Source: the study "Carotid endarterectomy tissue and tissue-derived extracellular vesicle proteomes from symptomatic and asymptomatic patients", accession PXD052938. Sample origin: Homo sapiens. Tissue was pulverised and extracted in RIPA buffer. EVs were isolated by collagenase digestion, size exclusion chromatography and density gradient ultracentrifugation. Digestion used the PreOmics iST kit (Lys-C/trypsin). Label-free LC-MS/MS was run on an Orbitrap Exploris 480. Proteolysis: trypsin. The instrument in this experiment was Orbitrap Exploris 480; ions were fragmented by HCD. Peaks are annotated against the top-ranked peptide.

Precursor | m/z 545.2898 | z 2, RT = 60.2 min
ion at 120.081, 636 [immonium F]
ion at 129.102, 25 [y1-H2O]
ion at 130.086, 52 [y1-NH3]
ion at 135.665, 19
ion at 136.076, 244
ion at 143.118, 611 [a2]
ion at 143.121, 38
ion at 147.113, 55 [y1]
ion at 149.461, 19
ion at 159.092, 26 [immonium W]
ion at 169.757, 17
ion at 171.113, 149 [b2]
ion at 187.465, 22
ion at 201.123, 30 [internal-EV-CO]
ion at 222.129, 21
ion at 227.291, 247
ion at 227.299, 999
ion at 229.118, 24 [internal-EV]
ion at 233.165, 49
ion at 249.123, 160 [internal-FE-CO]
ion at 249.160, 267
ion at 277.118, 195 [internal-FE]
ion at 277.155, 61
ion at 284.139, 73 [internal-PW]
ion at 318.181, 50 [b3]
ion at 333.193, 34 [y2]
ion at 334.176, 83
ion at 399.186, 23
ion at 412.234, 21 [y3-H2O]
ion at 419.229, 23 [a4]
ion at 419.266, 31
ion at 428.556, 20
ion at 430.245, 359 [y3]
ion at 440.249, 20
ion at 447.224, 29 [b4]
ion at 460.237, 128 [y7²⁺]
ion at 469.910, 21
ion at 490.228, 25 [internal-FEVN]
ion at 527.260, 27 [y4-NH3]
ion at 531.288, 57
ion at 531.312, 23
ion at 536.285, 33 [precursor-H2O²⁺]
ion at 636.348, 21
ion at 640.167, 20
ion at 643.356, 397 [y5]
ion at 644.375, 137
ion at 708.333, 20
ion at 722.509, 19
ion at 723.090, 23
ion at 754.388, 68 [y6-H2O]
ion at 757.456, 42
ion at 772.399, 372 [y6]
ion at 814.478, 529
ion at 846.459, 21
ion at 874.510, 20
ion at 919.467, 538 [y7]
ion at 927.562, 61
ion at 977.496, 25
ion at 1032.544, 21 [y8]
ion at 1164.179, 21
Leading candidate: GLFEVNPWK
Reliability: 99%
Chemical formula: C53H76N12O13 | Mass error: -0.4 ppm | Intensity explained: 56% | Cleavages seen: 7 of 8 | From protein: Adipocyte plasma membrane-associated protein (APMAP, Q9HDC9) | Residues whose order the peaks leave open: V5-N6
Probably mixed in: YLGLLENLR, charge 2, m/z 545.82; its peaks: b2 277.155, b3 334.176, y4 531.288, y5 644.375, y6 757.456, y7 814.478, y8 927.562